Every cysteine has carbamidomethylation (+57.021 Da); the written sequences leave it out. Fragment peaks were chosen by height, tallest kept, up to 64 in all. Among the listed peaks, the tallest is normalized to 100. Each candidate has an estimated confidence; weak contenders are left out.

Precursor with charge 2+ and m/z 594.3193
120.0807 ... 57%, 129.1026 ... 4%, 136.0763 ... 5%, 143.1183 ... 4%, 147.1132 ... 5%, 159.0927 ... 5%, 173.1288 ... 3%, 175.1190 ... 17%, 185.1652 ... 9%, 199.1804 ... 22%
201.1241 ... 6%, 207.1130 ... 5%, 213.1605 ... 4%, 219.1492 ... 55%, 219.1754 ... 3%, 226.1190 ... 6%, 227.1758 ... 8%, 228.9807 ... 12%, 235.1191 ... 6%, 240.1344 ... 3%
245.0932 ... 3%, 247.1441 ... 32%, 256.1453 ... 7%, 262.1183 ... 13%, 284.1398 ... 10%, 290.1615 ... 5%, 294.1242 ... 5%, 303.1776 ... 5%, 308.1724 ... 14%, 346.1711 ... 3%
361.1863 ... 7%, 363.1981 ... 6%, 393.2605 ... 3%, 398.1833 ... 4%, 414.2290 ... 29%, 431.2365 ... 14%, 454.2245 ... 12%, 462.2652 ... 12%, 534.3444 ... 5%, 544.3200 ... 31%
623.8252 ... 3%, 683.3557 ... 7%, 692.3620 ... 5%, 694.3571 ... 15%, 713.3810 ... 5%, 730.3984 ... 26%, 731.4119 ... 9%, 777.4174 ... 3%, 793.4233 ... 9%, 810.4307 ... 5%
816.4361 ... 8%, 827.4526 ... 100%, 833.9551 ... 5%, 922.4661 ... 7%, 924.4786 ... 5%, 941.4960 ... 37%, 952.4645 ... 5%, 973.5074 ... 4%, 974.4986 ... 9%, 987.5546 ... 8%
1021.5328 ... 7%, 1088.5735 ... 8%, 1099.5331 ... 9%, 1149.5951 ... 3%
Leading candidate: VFNPWLQQR
Reliability: confident, 99%
Modifications: none
Monoisotopic mass: 1186.6247 Da
Precursor mass error: -0.6 ppm
Order taken from the database: none
Annotated peaks: 120.0807 imm(F); 159.0927 imm(W); 175.1190 y1; 219.1492 a2; 247.1441 b2; 256.1453 internal PW-CO; 262.1183 internal FN; 284.1398 internal PW; 303.1776 y2; 361.1863 b3; 398.1833 internal NPW; 414.2290 y6++; 431.2365 y3; 544.3200 y4; 730.3984 y5; 810.4307 y6-NH3; 827.4526 y6; 941.4960 y7; 1088.5735 y8
Likely co-fragmented peptide: LLAVHPQVEVTMVTSR (3+, m/z 594.00): 227.1758 b2; 363.1981 y3; 462.2652 y4; 694.3571 y6; 793.4233 y7; 922.4661 y8; 1021.5328 y9; 1149.5951 y10

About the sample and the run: Experimental condition: organism: Metallosphaera javensis; material: whole cells; treatment: none (host monoculture). Proteins were proteolysed with trypsin. Tandem mass spectra were obtained on Orbitrap Exploris 480 by means of HCD fragmentation.